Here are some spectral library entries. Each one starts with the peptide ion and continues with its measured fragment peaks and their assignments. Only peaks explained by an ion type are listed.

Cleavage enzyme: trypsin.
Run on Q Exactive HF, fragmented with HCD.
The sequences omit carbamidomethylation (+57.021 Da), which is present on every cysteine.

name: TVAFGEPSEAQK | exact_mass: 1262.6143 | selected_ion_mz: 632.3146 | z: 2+
MZ | rel_int | label
120.081 | 11 | F immonium
129.103 | 12 | y1-H2O
130.087 | 4 | y1-NH3
147.114 | 11 | y1
159.077 | 3 | int GE-CO
173.129 | 100 | a2
187.072 | 3 | int GE
189.088 | 3 | int SE-CO
191.118 | 12 | int AF-CO
201.124 | 46 | b2
217.082 | 3 | int SE
219.113 | 6 | int AF
258.144 | 4 | y2-NH3
272.161 | 19 | b3
275.172 | 4 | y2
276.134 | 6 | int AFG
314.136 | 3 | int EPS
346.210 | 8 | y3
385.173 | 5 | int PSEA
475.253 | 3 | y4
513.230 | 5 | int PSEAQ
641.327 | 3 | y6-H2O
642.311 | 3 | y6-NH3
659.335 | 54 | y6
788.379 | 4 | y7
845.400 | 34 | y8
992.467 | 19 | y9
1063.506 | 32 | y10
Confidence: confident

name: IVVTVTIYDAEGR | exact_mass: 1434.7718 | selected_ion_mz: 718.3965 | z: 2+
MZ | rel_int | label
136.077 | 44 | Y immonium
175.119 | 100 | y1
185.165 | 80 | a2
213.160 | 83 | b2
395.267 | 35 | b4-H2O
432.221 | 33 | y4
710.312 | 32 | y6
823.396 | 26 | y7
924.445 | 97 | y8
1023.509 | 28 | y9
1124.562 | 49 | y10
1223.626 | 47 | y11
Confidence: confident